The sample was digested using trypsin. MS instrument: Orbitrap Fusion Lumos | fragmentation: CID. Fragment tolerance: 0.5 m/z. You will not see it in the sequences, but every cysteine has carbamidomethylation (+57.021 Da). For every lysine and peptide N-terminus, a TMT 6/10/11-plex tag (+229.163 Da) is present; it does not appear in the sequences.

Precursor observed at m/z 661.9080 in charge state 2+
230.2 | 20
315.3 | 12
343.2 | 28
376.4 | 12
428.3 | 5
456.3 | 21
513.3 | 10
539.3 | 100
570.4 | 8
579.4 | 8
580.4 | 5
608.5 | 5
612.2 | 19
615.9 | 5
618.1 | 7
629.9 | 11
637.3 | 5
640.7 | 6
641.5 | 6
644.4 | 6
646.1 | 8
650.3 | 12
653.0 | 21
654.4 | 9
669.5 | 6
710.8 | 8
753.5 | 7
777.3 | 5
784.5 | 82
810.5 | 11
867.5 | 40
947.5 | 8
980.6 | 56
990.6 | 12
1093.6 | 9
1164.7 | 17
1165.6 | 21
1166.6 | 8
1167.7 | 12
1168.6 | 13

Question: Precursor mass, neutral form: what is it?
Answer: 1321.801 Da, calculated as (m/z − 1.00728) × 2.

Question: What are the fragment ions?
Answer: 315.3 a1, 343.2 b1, 376.4 y1, 428.3 a2, 456.3 b2, 513.3 b3, 539.3 y2, 570.4 b4, 637.3 y3-NH3, 641.5 a5, 653.0 parent-H2O++, 654.4 y3, 669.5 b5, 753.5 y4, 784.5 b6, 810.5 y5, 867.5 y6, 947.5 b7, 980.6 y7

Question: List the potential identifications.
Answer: IIGGVDYK
Probability correct: 99%

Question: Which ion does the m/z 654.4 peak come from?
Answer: That's y3 at m/z 654.4, in other words the last 3 residues (DYK), charge 1+.